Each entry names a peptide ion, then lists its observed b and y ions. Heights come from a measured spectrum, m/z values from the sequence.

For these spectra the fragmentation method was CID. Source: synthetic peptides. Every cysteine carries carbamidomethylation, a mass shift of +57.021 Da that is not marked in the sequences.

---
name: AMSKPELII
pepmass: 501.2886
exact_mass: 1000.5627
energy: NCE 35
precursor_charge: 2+
x: [435.741, 870.475, 757.391, 799.492, 245.186, 203.085, 418.212, 584.365, 379.199, 400.250, 712.460, 644.307, 465.770, 290.117, 358.270, 515.265, 930.533, 209.610, 258.136]
abundance: [100, 95, 46, 39, 13, 10, 8, 4, 4, 3, 3, 2, 2, 1, 1, 1, 1, 1, 1]
ion: ["b8 2+", "b8", "b7", "y7", "y2", "b2", "b4", "y5", "b7 2+", "y7 2+", "y6", "b6", "y8 2+", "b3", "y3", "b5", "y8", "b4 2+", "b5 2+"]

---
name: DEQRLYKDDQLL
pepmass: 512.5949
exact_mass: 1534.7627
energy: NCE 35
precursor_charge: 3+
x: [702.841, 646.299, 646.354, 805.384, 245.077, 245.186, 447.732, 504.274, 582.270, 582.325, 642.321, 403.196, 731.393, 467.243, 894.457, 529.237, 488.271, 373.135, 373.245, 524.757, 603.298, 321.664, 933.479, 366.200, 265.122, 710.875, 1048.506, 1007.541, 1163.533, 1163.642]
abundance: [100, 42, 42, 16, 4, 4, 4, 2, 2, 2, 2, 2, 1, 1, 1, 1, 1, 1, 1, 1, 1, 1, 1, 1, 1, 1, 1, 1, 1, 1]
ion: ["b11 2+", "b10 2+", "y10 2+", "b6", "b2", "y2", "y7 2+", "y8 2+", "b9 2+", "y9 2+", "b5", "b6 2+", "y6", "b7 2+", "y7", "b4", "y4", "b3", "y3", "b8 2+", "y5", "b5 2+", "b7", "y6 2+", "b4 2+", "y11 2+", "b8", "y8", "b9", "y9"]

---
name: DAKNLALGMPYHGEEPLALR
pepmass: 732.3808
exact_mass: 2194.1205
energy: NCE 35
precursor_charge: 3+
x: [884.484, 827.424, 827.462, 940.988, 641.333, 569.377, 698.420, 511.275, 506.268, 1011.012, 726.414, 656.329, 706.853, 914.476, 1011.529, 1021.543, 542.293, 429.209, 613.330, 954.470, 918.951, 587.800, 1281.659, 359.240, 749.361, 783.436, 813.883, 1174.593, 472.324, 862.409, 315.166, 735.364, 414.235, 592.807, 1040.554, 1184.606, 288.203, 392.222, 1412.699, 271.650]
abundance: [100, 93, 93, 84, 60, 27, 27, 26, 22, 21, 20, 17, 16, 15, 14, 14, 14, 13, 11, 9, 9, 8, 8, 8, 5, 5, 5, 5, 4, 4, 3, 3, 3, 3, 2, 2, 1, 1, 1, 1]
ion: ["y8", "y15 2+", "y7", "y17 2+", "y11 2+", "y5", "y6", "y9 2+", "b10 2+", "b19 2+", "b7", "b12 2+", "y12 2+", "b9", "b10", "y9", "b5", "b4", "b6", "b18 2+", "b17 2+", "b11 2+", "y11", "y3", "b14 2+", "b8", "b15 2+", "b11", "y4", "b16 2+", "b3", "y13 2+", "y7 2+", "y10 2+", "y19 2+", "y10", "y2", "b8 2+", "y12", "b5 2+"]

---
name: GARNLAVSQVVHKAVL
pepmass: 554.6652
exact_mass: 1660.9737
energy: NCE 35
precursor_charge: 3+
x: [765.498, 765.947, 716.413, 548.317, 666.430, 682.399, 498.783, 540.332, 680.894, 490.798, 449.249, 583.331, 385.219, 616.847, 567.361, 447.282, 897.490, 399.210, 512.294, 430.302, 689.414, 769.432, 383.253, 341.703, 333.719, 231.170, 802.983, 284.184, 996.559, 632.393, 980.589, 292.169, 893.557, 285.167, 1095.627, 302.207, 200.109, 575.851, 1079.657, 1232.686, 1150.694]
abundance: [100, 85, 57, 45, 38, 32, 27, 23, 22, 14, 14, 14, 13, 13, 12, 10, 9, 8, 8, 7, 7, 7, 7, 5, 5, 4, 4, 4, 4, 4, 4, 4, 3, 2, 2, 2, 2, 1, 1, 1, 1]
ion: ["y7", "b15 2+", "b14 2+", "b11 2+", "y6", "b7", "b10 2+", "y10 2+", "b13 2+", "y9 2+", "b9 2+", "b6", "b8 2+", "b12 2+", "y5", "y8 2+", "b9", "b4", "b5", "y4", "y13 2+", "b8", "y7 2+", "b7 2+", "y6 2+", "y2", "y15 2+", "y5 2+", "b10", "y12 2+", "y9", "b6 2+", "y8", "b3", "b11", "y3", "b4 2+", "y11 2+", "y10", "b12", "y11"]

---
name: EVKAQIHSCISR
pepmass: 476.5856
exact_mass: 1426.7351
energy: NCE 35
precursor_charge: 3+
x: [536.272, 600.319, 622.298, 380.182, 649.854, 535.266, 436.724, 403.730, 500.753, 428.250, 759.357, 556.309, 311.652, 375.235, 527.261, 262.151, 583.803, 175.119, 229.118, 447.246, 357.213, 627.319, 669.393, 806.452, 872.441, 188.121]
abundance: [100, 76, 73, 48, 43, 17, 17, 14, 13, 13, 8, 7, 7, 5, 5, 5, 4, 4, 4, 4, 3, 3, 3, 2, 1, 1]
ion: ["y9 2+", "y10 2+", "y5", "y6 2+", "y11 2+", "y4", "y7 2+", "b7 2+", "y8 2+", "b4", "y6", "b5", "y5 2+", "y3", "b9 2+", "y2", "b10 2+", "y1", "b2", "b8 2+", "b3", "b11 2+", "b6", "b7", "y7", "y3 2+"]

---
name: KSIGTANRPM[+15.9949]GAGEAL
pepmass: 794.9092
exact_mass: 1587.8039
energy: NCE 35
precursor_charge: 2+
x: [693.843, 729.362, 1260.600, 828.469, 761.350, 1460.716, 1102.531, 664.297, 1031.494, 600.811, 1072.557, 629.322, 730.862, 1203.579, 1373.684, 917.451, 687.346, 630.804, 672.367, 558.325, 386.240, 1129.578, 565.293, 517.262, 487.287, 1200.615, 329.218, 536.782, 463.264, 925.521, 602.293, 460.240, 1257.637, 516.251, 459.229, 389.203, 332.182, 1457.717, 1386.679]
abundance: [100, 75, 36, 33, 31, 28, 26, 22, 22, 20, 19, 19, 18, 16, 16, 15, 10, 9, 9, 8, 7, 6, 6, 6, 5, 5, 4, 4, 3, 3, 3, 2, 2, 1, 1, 1, 1, 1, 1]
ion: ["b14 2+", "b15 2+", "y13", "b8", "y8", "y15", "y11", "y7", "y10", "b12 2+", "b10", "b13 2+", "y15 2+", "y12", "y14", "y9", "y14 2+", "y13 2+", "b7", "b6", "b4", "b11", "b11 2+", "y6", "b5", "b12", "b3", "b10 2+", "b9 2+", "b9", "y12 2+", "y5", "b13", "y10 2+", "y9 2+", "y4", "y3", "b15", "b14"]

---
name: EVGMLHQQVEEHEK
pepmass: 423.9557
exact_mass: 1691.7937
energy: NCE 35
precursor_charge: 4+
x: [388.520, 469.894, 671.299, 582.276, 542.257, 513.746, 413.214, 385.688, 770.368, 638.818, 276.155, 271.632, 138.410, 229.118, 207.111, 336.153, 521.924, 398.195, 147.113, 449.717, 257.461, 342.833, 224.438, 473.222, 334.165, 576.279, 898.427, 516.237, 511.758, 462.224, 286.140, 530.264, 640.801, 667.323, 704.338, 1026.485, 417.180, 923.440, 773.851, 709.330, 795.382]
abundance: [100, 70, 33, 23, 22, 10, 9, 9, 6, 6, 6, 5, 5, 5, 4, 4, 4, 4, 3, 3, 3, 2, 2, 2, 1, 1, 1, 1, 1, 1, 1, 1, 1, 1, 1, 1, 1, 1, 1, 1, 1]
ion: ["y9 3+", "y11 3+", "y5", "y9 2+", "y4", "y8 2+", "y3", "y6 2+", "y6", "y10 2+", "y2", "y4 2+", "y3 3+", "b2", "y3 2+", "y5 2+", "y13 3+", "b7 2+", "y1", "y7 2+", "y6 3+", "y8 3+", "y5 3+", "b12 3+", "b6 2+", "b10 2+", "y7", "b13 3+", "b9 2+", "b8 2+", "b3", "b5", "b11 2+", "b6", "y11 2+", "y8", "b4", "b8", "b13 2+", "b12 2+", "b7"]

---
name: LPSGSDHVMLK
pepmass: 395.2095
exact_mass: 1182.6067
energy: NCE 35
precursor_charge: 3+
x: [535.769, 487.242, 211.144, 490.306, 347.661, 443.726, 147.113, 519.258, 260.197, 627.365, 557.257, 415.215, 886.445, 924.424, 694.315, 298.176, 973.477, 355.198, 245.657, 829.424, 742.392, 793.384, 397.196, 442.230, 196.122]
abundance: [100, 52, 6, 3, 2, 2, 1, 1, 1, 1, 1, 1, 1, 1, 1, 1, 1, 1, 1, 1, 1, 1, 1, 1, 1]
ion: ["y10 2+", "y9 2+", "b2", "y4", "b7 2+", "y8 2+", "y1", "b10 2+", "y2", "y5", "b6", "y7 2+", "y8", "b9", "b7", "b3", "y9", "b4", "y4 2+", "y7", "y6", "b8", "b8 2+", "b5", "y3 2+"]

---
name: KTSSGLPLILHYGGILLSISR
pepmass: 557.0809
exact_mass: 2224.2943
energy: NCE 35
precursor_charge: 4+
x: [769.440, 825.983, 826.498, 462.267, 589.029, 575.351, 375.235, 617.696, 513.296, 684.388, 684.401, 712.898, 882.525, 883.040, 344.721, 262.151, 288.179, 655.877, 688.435, 574.320, 574.345, 671.372, 655.391, 721.430, 458.285, 550.991, 456.594, 461.235, 231.637, 608.346, 392.732, 449.274, 383.233, 777.972, 175.119, 475.601, 699.740, 443.594, 518.984, 401.263, 481.289, 637.047, 784.456, 437.587, 588.685, 405.900, 551.335, 926.041, 911.551, 230.150, 317.182, 1010.624, 801.519, 404.214, 915.562, 982.583, 858.541, 897.540, 188.121, 1078.625, 1026.099, 998.583, 159.095, 1049.107, 1554.937]
abundance: [100, 89, 89, 60, 43, 27, 21, 16, 15, 13, 13, 12, 11, 11, 9, 8, 7, 6, 5, 5, 5, 4, 4, 4, 3, 3, 3, 2, 2, 2, 2, 2, 2, 2, 2, 2, 2, 2, 2, 2, 1, 1, 1, 1, 1, 1, 1, 1, 1, 1, 1, 1, 1, 1, 1, 1, 1, 1, 1, 1, 1, 1, 1, 1, 1]
ion: ["b15 2+", "b16 2+", "y15 2+", "y4", "y16 3+", "y5", "y3", "b18 3+", "b15 3+", "b13 2+", "b20 3+", "b14 2+", "b17 2+", "y16 2+", "y6 2+", "y2", "y5 2+", "b12 2+", "y6", "b6", "b11 2+", "b7", "b19 3+", "y13 2+", "y9 2+", "b16 3+", "b13 3+", "b5", "y4 2+", "y11 2+", "b8 2+", "b9 2+", "b11 3+", "y14 2+", "y1", "b14 3+", "y20 3+", "y12 3+", "y14 3+", "y7 2+", "y13 3+", "y18 3+", "b8", "b12 3+", "b17 3+", "y11 3+", "y15 3+", "b18 2+", "y17 2+", "b2", "b3", "b10", "y7", "b4", "y9", "b19 2+", "y8", "b9", "y3 2+", "y10", "b20 2+", "y19 2+", "b3 2+", "y20 2+", "y14"]